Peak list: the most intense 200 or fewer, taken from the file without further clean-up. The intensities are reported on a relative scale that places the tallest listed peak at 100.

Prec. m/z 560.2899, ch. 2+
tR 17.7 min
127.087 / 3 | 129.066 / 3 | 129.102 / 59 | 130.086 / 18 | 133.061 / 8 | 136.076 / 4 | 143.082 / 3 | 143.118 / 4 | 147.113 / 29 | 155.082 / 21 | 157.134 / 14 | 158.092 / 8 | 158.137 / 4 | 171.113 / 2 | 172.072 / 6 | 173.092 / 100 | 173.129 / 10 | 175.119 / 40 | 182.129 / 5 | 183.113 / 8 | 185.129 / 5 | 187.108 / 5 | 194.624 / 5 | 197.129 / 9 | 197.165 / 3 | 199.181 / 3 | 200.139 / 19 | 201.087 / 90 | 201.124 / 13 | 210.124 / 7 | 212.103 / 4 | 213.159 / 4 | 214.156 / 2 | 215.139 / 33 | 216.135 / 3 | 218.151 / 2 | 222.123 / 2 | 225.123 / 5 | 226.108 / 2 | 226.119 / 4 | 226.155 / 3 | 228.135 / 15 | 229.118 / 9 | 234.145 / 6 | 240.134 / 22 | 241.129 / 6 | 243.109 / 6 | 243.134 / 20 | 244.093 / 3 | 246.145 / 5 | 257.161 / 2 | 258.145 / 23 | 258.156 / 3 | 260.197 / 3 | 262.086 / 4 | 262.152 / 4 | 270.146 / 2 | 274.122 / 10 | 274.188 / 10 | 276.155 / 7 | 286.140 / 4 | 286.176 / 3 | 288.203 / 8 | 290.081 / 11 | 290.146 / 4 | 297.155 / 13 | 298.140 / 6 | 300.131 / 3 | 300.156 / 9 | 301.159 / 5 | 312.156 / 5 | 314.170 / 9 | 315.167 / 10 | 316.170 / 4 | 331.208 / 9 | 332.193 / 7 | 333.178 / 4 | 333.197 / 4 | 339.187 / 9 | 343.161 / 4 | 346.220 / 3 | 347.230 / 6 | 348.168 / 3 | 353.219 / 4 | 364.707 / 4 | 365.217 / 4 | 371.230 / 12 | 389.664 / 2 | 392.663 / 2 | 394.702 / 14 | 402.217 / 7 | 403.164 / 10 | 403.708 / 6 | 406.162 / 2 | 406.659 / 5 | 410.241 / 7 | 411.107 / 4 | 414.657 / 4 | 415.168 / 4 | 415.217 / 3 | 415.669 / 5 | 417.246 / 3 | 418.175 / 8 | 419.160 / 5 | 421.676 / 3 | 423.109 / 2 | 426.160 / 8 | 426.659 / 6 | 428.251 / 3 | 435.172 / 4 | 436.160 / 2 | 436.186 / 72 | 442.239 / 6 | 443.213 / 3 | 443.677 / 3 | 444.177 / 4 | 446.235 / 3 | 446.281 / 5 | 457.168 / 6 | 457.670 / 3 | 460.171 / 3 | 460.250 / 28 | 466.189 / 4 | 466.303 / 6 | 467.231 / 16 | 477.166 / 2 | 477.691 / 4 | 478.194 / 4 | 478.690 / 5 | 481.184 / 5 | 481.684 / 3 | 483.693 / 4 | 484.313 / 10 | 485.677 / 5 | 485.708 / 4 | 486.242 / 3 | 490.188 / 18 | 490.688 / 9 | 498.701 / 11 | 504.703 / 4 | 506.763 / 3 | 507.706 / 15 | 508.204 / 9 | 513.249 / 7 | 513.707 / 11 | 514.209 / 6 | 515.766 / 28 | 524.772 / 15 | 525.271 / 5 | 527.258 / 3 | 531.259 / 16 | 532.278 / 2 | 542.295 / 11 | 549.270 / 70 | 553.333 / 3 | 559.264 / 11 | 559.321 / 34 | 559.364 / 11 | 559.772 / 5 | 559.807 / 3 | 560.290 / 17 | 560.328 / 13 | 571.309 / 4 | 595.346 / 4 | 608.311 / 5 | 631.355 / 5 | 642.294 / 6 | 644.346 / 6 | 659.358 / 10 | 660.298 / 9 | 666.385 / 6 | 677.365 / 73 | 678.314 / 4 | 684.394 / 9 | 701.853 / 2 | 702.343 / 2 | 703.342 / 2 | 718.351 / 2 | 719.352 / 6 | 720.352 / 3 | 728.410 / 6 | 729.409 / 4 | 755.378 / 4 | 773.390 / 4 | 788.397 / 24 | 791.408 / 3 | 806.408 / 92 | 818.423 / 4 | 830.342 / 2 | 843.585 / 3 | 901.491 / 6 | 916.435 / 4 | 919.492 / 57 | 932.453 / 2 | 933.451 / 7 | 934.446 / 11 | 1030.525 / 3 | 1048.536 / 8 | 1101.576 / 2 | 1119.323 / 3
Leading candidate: AEIEKLC(+57.02)EK, probability 99%
Modifications: carbamidomethylation on C7; Chemical formula: C47H82N12O17S; Theoretical neutral mass: 1118.5642 Da; Mass error: +1.0 ppm; Explained intensity: 53%; Cleavages seen: 8 of 8; Order not fixed by the main ion series: none
Labelled peaks: 173.092 (a2), 806.408 (y6), 201.087 (b2), 677.365 (y5), 436.186 (y3), 549.270 (y4), 129.102 (y1-H2O), 919.492 (y7), 215.139 (int EI-CO), 147.113 (y1), 460.250 (y7++), 515.766 (y8-H2O++), 788.397 (y6-H2O), 258.145 (y2-H2O), 243.134 (int EI), 130.086 (y1-NH3), 560.290 (p++), 531.259 (y4-H2O), 524.772 (y8++), 394.702 (y6-H2O++), 371.230 (int IEK), 290.081 (int C(+57.02)E), 659.358 (y5-H2O), 484.313 (int IEKL), 274.122 (int LC(+57.02)), 403.164 (int LC(+57.02)E), 339.187 (y5++), 684.394 (b6), 314.170 (b3), 1048.536 (y8), 418.175 (y3-H2O), 276.155 (y2), 402.217 (int KLC(+57.02)), 666.385 (b6-H2O), 403.708 (y6++), 419.160 (y3-NH3), 525.271 (y8++ iso1), 225.123 (int EI-H2O), 353.219 (int IEK-H2O), 262.086 (int C(+57.02)E-CO), 571.309 (b5), 415.217 (a4), 286.176 (a3), 443.213 (b4), 1030.525 (y8-H2O)

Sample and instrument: Sample: Homo sapiens. Sample details: clinical group: histologically normal; time: fetal; material: ovary; extract: basic reversed-phase peptide fractionation; method: basic reversed-phase fractionation, LTQ Orbitrap Elite; fraction: 24. Protein digestion was performed with trypsin. Fragmentation was done with HCD.